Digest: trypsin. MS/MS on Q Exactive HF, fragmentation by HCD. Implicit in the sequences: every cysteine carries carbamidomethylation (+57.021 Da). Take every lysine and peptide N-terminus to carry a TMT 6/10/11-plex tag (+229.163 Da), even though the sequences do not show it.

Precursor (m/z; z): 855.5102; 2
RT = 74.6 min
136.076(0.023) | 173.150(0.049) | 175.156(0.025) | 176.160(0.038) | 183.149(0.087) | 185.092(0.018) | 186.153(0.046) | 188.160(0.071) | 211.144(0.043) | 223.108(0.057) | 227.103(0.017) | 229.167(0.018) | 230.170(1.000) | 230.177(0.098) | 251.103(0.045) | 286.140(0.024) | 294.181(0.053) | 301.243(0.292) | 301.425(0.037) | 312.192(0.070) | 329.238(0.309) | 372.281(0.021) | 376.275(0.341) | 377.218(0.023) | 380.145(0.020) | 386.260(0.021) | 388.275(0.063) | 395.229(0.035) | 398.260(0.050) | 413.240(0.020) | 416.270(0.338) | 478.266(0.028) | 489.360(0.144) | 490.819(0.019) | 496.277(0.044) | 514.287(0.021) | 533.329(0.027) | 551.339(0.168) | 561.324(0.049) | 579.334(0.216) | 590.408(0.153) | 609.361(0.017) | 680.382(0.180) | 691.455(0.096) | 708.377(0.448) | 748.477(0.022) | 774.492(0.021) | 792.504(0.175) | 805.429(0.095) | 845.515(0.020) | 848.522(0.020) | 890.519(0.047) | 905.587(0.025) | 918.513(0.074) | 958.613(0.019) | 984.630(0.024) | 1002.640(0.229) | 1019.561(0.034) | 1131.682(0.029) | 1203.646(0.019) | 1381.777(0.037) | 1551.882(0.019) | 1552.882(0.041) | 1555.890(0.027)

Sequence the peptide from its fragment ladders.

From precursor m/z 855.5102 and charge 2+, the neutral mass comes to 1709.006 Da.

Here is the y series, read from the C-terminus and starting from water plus a proton (19.018):
y1 376.275: +357.257 = K(+229.16)
y2 489.360: +113.085 = L/I
y3 590.408: +101.048 = T
y4 691.455: +101.047 = T
y5 792.504: +101.049 = T
y6 905.587: +113.083 = L/I
y7 1002.640: +97.053 = P
y8 1131.682: +129.042 = E
y10 1381.777: +250.095 = possibly S + Y (order not shown)
Subtract the last y ion from the whole peptide (MH+): 328.24 = V with the terminal +229.16

b series, read from the N-terminus, beginning at a proton (1.007):
b1 329.238: +328.231 = V with the terminal +229.16
b2 416.270: +87.032 = S
b3 579.334: +163.064 = Y
b4 708.377: +129.043 = E
b5 805.429: +97.052 = P
b6 918.513: +113.084 = L/I
b7 1019.561: +101.048 = T

With a calculated mass of 1709.002 Da, VSYEPITTTLK is the matched peptide. The steps do not tell L from I, so the letters chosen there are not shown by the ladders.

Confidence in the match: 99%
Annotated peaks:
- 376.275: y1
- 489.360: y2
- 590.408: y3
- 691.455: y4
- 792.504: y5
- 905.587: y6
- 1002.640: y7
- 1131.682: y8
- 1381.777: y10
- 329.238: b1
- 416.270: b2
- 579.334: b3
- 708.377: b4
- 805.429: b5
- 918.513: b6
- 1019.561: b7
- 774.492: y5-H2O
- 984.630: y7-H2O
- 398.260: b2-H2O
- 561.324: b3-H2O
- 1203.646: b9-H2O
- 301.243: a1
- 388.275: a2
- 551.339: a3
- 680.382: a4
- 890.519: a6
- 183.149: int PI-CO
- 211.144: int PI
- 223.108: int SY-CO
- 227.103: int EP
- 251.103: int SY
- 294.181: int PIT-H2O
- 312.192: int PIT
- 380.145: int SYE
- 413.240: int PITT
- 514.287: int PITTT
- 136.076: imm Y
- 230.170: cleaved tag